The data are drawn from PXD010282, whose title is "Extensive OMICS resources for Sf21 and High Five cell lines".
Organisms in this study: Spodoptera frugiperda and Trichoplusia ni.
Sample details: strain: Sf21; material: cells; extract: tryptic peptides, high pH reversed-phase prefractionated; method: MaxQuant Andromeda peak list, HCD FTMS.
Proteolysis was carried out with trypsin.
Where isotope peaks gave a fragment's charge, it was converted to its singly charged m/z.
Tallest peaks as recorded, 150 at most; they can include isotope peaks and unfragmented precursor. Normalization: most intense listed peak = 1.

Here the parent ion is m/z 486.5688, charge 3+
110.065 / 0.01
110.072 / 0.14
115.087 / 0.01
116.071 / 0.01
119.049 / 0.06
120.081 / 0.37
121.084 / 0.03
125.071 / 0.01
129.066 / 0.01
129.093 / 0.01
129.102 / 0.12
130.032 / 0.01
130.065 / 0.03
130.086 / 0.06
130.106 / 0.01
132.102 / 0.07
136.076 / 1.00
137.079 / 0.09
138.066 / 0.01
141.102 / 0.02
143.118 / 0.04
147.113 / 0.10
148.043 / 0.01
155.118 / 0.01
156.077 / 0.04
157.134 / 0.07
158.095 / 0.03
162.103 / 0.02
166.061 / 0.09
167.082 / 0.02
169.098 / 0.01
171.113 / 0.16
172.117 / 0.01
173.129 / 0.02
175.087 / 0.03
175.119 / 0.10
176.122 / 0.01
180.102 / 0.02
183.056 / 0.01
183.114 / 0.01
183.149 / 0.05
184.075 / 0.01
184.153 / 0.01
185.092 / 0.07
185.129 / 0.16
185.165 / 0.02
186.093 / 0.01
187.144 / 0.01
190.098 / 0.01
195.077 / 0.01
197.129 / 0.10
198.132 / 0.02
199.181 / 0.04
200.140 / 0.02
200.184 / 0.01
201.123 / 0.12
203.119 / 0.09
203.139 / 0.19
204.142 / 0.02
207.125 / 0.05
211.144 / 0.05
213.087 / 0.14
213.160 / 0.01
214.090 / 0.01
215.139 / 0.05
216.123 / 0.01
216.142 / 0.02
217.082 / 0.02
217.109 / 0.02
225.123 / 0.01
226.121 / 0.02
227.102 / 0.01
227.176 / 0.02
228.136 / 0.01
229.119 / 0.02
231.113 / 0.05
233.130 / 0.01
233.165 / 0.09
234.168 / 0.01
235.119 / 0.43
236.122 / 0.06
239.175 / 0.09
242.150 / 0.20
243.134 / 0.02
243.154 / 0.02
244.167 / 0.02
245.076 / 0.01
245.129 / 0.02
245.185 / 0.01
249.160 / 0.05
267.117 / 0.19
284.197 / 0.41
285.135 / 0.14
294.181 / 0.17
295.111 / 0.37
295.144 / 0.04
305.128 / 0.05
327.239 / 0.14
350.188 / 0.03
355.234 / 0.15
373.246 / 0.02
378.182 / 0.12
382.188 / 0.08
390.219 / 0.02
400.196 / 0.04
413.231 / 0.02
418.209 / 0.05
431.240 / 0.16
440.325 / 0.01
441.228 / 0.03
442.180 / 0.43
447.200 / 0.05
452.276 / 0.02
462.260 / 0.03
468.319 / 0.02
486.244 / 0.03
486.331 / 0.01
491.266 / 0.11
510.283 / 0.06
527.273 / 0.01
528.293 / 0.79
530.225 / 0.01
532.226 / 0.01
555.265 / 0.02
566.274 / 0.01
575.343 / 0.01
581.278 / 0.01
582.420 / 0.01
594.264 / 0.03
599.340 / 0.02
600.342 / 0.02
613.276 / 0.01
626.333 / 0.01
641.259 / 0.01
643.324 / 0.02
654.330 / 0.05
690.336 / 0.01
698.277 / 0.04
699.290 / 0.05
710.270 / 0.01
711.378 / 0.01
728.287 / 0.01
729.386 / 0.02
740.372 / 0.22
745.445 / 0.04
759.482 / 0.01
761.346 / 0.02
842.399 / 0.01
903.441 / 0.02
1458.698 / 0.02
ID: M[+15.9949]FFLYPDPHFK
Reliability: 0.99
Mods: oxidation on M1; Formula: C73H96N14O16S; Precursor error: -0.3 ppm; Matched intensity: 59%; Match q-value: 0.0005; Measured neutral mass: 1456.685 Da
Assignments:
147.113 y1
294.181 y2
431.240 y3
216.123 y3^2+
528.293 y4
643.324 y5
740.372 y6
903.441 y7
295.111 b2
442.180 b3
555.265 b4
129.102 y1-H2O
130.086 y1-NH3
413.231 y3-H2O
510.283 y4-H2O
231.113 b2-CH4SO
378.182 b3-CH4SO
491.266 b4-CH4SO
654.330 b5-CH4SO
267.117 a2
527.273 a4
185.092 internal-PD-CO
207.125 internal-PH-CO
213.087 internal-PD
235.119 internal-PH
285.135 internal-HF
295.144 internal-FF
382.188 internal-PHF
447.200 internal-PDPH
594.264 internal-PDPHF
110.072 imm(H)
120.081 imm(F)
136.076 imm(Y)
121.084 imm(F) 13C
137.079 imm(Y) 13C
214.090 internal-PD 13C
236.122 internal-PH 13C